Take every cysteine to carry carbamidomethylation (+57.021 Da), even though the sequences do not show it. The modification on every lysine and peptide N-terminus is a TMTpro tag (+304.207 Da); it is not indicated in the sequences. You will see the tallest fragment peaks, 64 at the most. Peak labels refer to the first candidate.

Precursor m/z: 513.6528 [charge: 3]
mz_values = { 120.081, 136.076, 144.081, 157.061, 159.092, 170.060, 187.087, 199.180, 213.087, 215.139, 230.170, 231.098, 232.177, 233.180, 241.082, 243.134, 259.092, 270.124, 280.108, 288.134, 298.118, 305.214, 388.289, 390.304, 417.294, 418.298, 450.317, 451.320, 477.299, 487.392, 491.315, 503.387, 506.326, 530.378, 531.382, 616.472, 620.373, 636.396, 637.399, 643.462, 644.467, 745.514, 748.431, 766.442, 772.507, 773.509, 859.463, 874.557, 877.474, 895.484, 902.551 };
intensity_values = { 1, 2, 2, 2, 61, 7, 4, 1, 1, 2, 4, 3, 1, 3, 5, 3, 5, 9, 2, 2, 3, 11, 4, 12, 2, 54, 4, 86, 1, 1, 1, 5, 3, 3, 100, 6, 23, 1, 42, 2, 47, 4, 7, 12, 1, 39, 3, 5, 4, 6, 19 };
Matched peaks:
451.320	y1
637.399	y2
766.442	y3
895.484	y4
418.298	b1
531.382	b2
644.467	b3
773.509	b4
902.551	b5
620.373	y2-NH3
748.431	y3-H2O
877.474	y4-H2O
390.304	a1
503.387	a2
616.472	a3
745.514	a4
874.557	a5
215.139	int IE-CO
231.098	int EE-CO
241.082	int EE-H2O
243.134	int IE
259.092	int EE
159.092	imm W
305.214	intact tag
Proposed peptides:
1. ILIEEWK: 99%
Molecular formula: C61[13C]14H121N11[15N]4O18; Precursor error: +0.0 ppm; Explained intensity: 89%; Cleavages seen: 6 of 6; Stretches of unproven order: none

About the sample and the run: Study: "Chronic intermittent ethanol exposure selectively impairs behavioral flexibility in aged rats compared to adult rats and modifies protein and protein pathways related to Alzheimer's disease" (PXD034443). Sample: Rattus norvegicus. The peptides result from digestion with trypsin. The experiment used Q Exactive HF as its mass spectrometer.